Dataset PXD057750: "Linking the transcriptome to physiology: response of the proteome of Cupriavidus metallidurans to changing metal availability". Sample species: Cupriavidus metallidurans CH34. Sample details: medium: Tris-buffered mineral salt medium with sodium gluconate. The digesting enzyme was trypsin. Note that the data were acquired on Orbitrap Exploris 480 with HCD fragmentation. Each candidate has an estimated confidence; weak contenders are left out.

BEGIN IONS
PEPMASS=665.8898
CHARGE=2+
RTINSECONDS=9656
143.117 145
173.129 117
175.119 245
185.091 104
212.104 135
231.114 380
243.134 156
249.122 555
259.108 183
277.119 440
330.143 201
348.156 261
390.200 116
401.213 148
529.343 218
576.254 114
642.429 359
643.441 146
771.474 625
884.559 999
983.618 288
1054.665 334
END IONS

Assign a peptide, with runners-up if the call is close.
EFAVLELLLQR (almost certain)

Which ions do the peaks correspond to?
y1 (175.119), int. LE (243.134), a2 (249.122), b2-H2O (259.108), b2 (277.119), b3-H2O (330.143), b3 (348.156), y4 (529.343), y5 (642.429), y6 (771.474), y7 (884.559), y8 (983.618), y9 (1054.665)

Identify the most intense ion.
The signal at m/z 884.559 corresponds to y7, namely the last 7 residues (LELLLQR), charge 1+.

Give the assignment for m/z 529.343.
The annotation at m/z 529.343 is y4, which stands for the last 4 residues (LLQR), charge 1+.

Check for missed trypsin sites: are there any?
No missed cleavages.

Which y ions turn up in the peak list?
y1, y4, y5, y6, y7, y8 and y9.